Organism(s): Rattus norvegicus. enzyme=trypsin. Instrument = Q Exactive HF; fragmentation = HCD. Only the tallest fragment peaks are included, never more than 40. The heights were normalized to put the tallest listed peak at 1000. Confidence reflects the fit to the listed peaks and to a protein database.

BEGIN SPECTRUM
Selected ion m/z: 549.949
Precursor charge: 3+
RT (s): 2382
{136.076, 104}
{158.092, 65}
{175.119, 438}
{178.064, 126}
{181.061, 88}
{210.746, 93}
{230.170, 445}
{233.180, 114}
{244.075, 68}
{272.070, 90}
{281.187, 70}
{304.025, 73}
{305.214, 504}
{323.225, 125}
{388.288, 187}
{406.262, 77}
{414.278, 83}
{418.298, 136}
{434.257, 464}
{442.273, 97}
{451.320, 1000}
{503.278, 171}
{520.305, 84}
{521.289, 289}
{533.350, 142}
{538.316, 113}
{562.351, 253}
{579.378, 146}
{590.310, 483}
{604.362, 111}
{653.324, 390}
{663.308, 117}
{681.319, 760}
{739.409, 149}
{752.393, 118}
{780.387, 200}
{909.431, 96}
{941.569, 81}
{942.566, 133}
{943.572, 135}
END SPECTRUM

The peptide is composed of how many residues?
The peptide has 8 residues.

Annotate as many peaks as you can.
305.214 [intact tag]; 406.262 [a1]; 434.257 [b1]; 451.320 [y1]; 503.278 [b2-H2O]; 521.289 [b2]; 562.351 [y2-NH3]; 579.378 [y2]; 653.324 [a3]; 663.308 [b3-H2O]; 681.319 [b3]; 739.409 [y3]; 752.393 [a4]; 780.387 [b4]; 909.431 [b5]

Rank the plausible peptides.
[TMTpro]-ESC[Carbamidomethyl]VEC[Carbamidomethyl]QK[TMTpro] (confidence 99%)

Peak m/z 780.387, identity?
m/z 780.387 represents b4, namely the first 4 residues (ESCV), charge 1+.

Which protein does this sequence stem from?
LIM domain and actin-binding protein 1 (Lima1, F1LR10), residues 386 to 393.